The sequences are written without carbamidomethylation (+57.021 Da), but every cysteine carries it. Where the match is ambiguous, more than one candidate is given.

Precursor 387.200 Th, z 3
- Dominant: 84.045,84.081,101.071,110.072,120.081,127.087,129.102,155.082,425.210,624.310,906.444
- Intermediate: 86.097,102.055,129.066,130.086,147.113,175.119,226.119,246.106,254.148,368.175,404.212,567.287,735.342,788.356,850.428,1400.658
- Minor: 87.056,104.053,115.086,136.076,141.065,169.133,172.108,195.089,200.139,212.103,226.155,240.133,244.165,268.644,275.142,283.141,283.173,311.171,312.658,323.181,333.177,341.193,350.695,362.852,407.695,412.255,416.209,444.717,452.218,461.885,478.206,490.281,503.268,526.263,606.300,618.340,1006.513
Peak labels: 147.113 y1 +K, 341.193 y3 +GH, 567.287 y5 +PE, 624.310 y6 +G, 312.658 y6^2+, 425.210 y8^2+ +PQ, 906.444 y9 +G, 155.082 b2 +GP, 254.148 b3 +V, 311.171 b4 +G, 129.102 y1-18, 130.086 y1-17, 323.181 y3-18, 275.142 y5-18^2+, 606.300 y6-18, 735.342 y7-17, 368.175 y7-17^2+, 416.209 y8-18^2+, 444.717 y9-18^2+, 127.087 a2, 226.155 a3, 195.089 int. GH, 226.119 int. PQ, 283.141 int. GPQ, 84.045 Imm-E-18, 84.081 Imm-K-17, 101.071 Imm-Q, 102.055 Imm-E, 110.072 Imm-H
Call: GPVGPQGPEGHK, near certain, 99%
Calculated mass: 1158.5782 Da
Backbone bonds with an ion: 7 of 11
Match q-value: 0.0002
Protein: Uncharacterized protein (NEMVEDRAFT_v1g210881, A7SE62)
Species: Nematostella vectensis
Observed mass: 1158.578 Da
Order taken from the database: G1-P2, P5-Q6, P8-E9, G10-H11

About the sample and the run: Sample: Nematostella vectensis. Peptides were generated by digestion with trypsin. The instrument was Q Exactive. Processing: isotope clusters collapsed and converted to charge 1; other peaks left as measured.